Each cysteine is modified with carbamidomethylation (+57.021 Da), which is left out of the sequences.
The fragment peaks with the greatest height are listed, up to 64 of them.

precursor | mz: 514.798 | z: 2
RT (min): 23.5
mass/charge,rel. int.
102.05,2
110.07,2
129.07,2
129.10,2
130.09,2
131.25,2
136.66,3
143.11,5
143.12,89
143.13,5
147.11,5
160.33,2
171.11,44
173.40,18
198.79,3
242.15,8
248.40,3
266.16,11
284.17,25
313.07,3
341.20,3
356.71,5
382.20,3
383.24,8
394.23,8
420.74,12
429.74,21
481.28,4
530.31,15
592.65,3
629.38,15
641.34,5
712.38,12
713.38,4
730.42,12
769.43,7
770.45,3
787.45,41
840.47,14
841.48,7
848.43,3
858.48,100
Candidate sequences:
1. GIAGTVFVHK [confident]
Modified residues: none; Calculated mass: 1027.5815 Da; Explained intensity: 84%; Bond coverage: 8 of 9; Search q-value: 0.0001; Measured neutral mass: 1027.581 Da
Labelled peaks: y(1) at 147.11, y(2) at 284.17, y(3) at 383.24, y(4) at 530.31, y(5) at 629.38, y(6) at 730.42, y(7) at 787.45, y(7)++ at 394.23, y(8) at 858.48, y(8)++ at 429.74, b(2) at 171.11, b(3) at 242.15, y(1)-H2O at 129.10, y(1)-NH3 at 130.09, y(2)-H2O at 266.16, y(6)-H2O++ at 356.71, y(7)-H2O at 769.43, y(8)-H2O at 840.47, y(8)-H2O++ at 420.74, b(5)-H2O at 382.20, b(6)-H2O at 481.28, a(2) at 143.12, internal AG at 129.07, imm. H at 110.07

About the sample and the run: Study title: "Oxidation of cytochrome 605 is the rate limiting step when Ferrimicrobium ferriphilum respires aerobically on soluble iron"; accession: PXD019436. Sample source (organism): Ferrimicrobium acidiphilum DSM 19497. Conditions of this sample: run type: fraction series; strain: DSM 19497; material: cells; fraction: basic reverse phase fraction 10. Protease: trypsin. The spectra come from Orbitrap Fusion, and fragmentation was by HCD.